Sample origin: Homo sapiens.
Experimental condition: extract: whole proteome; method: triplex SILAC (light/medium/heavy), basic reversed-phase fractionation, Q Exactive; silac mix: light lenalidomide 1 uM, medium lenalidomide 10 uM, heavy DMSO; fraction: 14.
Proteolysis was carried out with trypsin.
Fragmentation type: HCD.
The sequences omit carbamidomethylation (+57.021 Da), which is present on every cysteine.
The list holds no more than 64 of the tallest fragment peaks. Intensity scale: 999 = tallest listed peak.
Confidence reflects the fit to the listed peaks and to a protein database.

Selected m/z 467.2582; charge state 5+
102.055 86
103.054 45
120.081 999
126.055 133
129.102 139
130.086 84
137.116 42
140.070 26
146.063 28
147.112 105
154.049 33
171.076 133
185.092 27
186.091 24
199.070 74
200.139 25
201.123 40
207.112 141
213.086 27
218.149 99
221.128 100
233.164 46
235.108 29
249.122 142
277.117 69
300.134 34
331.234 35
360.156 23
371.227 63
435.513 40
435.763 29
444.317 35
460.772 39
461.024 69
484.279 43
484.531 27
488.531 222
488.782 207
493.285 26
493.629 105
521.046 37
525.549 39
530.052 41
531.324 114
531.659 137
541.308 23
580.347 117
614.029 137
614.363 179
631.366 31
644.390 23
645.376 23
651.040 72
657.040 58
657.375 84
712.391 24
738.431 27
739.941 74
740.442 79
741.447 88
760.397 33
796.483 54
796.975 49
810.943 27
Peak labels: y1 +K = 147.112; y2 +A = 218.149; y3 +I = 331.234; y4 +L = 444.317; y6 +AE = 644.390; y7 +P = 741.447; y7++ = 371.227; y13++ = 739.941; y13+++ = 493.629; y14++ +I = 796.483; y14+++ = 531.324; y15+++ +F = 580.347; y16+++ +T = 614.029; y17+++ +E = 657.040; y1-H2O = 129.102; y1-NH3 = 130.086; y2-H2O = 200.139; y2-NH3 = 201.123; b2-H2O = 199.070; a1 = 102.055; internal SF-CO = 207.112; internal TF-CO = 221.128; internal SF = 235.108; internal TF = 249.122; internal FE = 277.117; imm. F = 120.081; y14+++ 13C = 531.659; y16+++ 13C = 614.363; y17+++ 13C = 657.375; y13++ 13C = 740.442
Putative peptide: ESFETFINKRPNKPAELIAK [secure]
Mods: none; Calculated mass: 2331.2587 Da; Mass error: -1.7 ppm; Intensity explained: 67%; Cleavages seen: 11 of 19; Protein: Cullin-4A (CUL4A, Q13619)